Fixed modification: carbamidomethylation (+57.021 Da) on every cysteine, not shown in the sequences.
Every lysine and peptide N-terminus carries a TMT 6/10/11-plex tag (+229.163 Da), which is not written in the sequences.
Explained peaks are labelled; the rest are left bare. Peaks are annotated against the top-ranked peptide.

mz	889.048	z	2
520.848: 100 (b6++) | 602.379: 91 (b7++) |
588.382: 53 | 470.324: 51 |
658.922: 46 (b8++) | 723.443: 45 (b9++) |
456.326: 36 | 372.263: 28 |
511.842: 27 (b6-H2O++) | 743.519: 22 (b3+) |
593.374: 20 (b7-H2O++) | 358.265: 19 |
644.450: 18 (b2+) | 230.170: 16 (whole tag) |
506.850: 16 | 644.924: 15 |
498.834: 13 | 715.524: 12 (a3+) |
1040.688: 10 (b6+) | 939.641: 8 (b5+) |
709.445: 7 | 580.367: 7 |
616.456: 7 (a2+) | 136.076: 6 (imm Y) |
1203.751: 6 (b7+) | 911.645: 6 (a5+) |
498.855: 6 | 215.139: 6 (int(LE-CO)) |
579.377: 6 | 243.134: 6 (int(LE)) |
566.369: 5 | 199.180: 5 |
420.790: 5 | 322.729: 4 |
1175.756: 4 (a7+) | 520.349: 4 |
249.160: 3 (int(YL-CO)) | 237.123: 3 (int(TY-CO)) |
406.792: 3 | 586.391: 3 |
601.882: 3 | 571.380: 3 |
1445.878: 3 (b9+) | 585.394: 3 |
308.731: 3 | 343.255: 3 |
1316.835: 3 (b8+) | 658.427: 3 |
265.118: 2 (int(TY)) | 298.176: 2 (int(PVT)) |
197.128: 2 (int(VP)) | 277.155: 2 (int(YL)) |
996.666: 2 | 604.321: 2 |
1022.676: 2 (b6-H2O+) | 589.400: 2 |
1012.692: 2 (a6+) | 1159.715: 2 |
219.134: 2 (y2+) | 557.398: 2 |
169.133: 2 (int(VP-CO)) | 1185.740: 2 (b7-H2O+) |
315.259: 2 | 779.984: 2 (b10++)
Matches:
- GKVPVTYLELLS, 99%
Monoisotopic mass: 1776.0803 Da | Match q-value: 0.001 | Source protein: Endophilin-B2 (Sh3glb2, Q5PPJ9) | Location: 393-404 | Taxon: Rattus norvegicus

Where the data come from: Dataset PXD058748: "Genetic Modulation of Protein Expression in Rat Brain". The biological source of the sample is Rattus norvegicus. Conditions of this sample: material: whole brain. Digest: trypsin. Acquisition: HCD on Orbitrap Fusion.